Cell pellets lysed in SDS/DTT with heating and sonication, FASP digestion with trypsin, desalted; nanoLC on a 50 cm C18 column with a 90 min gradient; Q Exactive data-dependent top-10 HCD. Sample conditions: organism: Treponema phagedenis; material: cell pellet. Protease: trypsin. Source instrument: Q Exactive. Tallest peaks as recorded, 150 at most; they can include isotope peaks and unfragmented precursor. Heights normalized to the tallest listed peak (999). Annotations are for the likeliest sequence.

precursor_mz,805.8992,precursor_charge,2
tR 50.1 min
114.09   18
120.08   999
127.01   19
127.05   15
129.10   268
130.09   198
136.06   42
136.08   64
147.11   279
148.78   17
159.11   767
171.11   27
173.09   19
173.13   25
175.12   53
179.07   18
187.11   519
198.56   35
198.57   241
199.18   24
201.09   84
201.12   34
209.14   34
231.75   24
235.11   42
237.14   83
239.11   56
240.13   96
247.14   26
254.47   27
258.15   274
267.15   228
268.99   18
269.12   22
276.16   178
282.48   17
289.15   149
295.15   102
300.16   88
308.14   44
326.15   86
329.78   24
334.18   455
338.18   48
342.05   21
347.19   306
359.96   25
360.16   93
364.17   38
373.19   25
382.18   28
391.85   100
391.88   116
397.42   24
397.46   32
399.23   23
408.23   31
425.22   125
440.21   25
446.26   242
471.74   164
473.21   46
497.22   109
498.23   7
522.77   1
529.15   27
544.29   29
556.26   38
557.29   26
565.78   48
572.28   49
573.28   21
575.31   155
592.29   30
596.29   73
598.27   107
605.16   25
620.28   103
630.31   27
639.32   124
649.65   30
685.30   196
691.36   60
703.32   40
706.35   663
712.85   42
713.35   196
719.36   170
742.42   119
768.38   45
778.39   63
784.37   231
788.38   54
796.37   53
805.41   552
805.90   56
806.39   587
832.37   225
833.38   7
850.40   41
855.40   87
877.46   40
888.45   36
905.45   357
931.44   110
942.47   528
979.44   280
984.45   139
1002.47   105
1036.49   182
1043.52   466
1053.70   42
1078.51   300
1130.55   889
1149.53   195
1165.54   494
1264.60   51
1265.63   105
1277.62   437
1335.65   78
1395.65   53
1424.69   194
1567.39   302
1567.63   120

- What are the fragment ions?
  immonium F at 120.08, y1-H2O at 129.10, y1-NH3 at 130.09, y1 at 147.11, a2 at 159.11, int. VA at 171.11, int. AE-CO at 173.09, b2 at 187.11, int. AE at 201.09, int. HV-CO at 209.14, int. FS at 235.11, int. HV at 237.14, int. TH at 239.11, int. VF at 247.14, y2-H2O at 258.15, int. FF-CO at 267.15, y2 at 276.16, int. FF at 295.15, int. EVA at 300.16, int. STH-H2O at 308.14, int. STH at 326.15, b3 at 334.18, int. THV at 338.18, y3 at 347.19, int. VME at 360.16, int. FFS-H2O at 364.17, int. FFS at 382.18, int. STHV at 425.22, y4 at 446.26, y8++ at 471.74, int. FSTH at 473.21, int. HVME at 497.22, int. HVME M+1 at 498.23, y5-H2O at 557.29, y10++ at 565.78, y5 at 575.31, y11-H2O++ at 630.31, y11++ at 639.32, y6 at 706.35, y12++ at 712.85, b7-H2O at 788.38, prec++ at 805.90, a8 at 877.46, b8 at 905.45, y8 at 942.47, b9 at 1036.49, y9 at 1043.52, y10 at 1130.55, b10 at 1165.54, b11 at 1264.60, y11 at 1277.62, b12 at 1335.65, y12 at 1424.69

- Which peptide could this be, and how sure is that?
    SVFFSTHVMEVAEK, near certain, 99%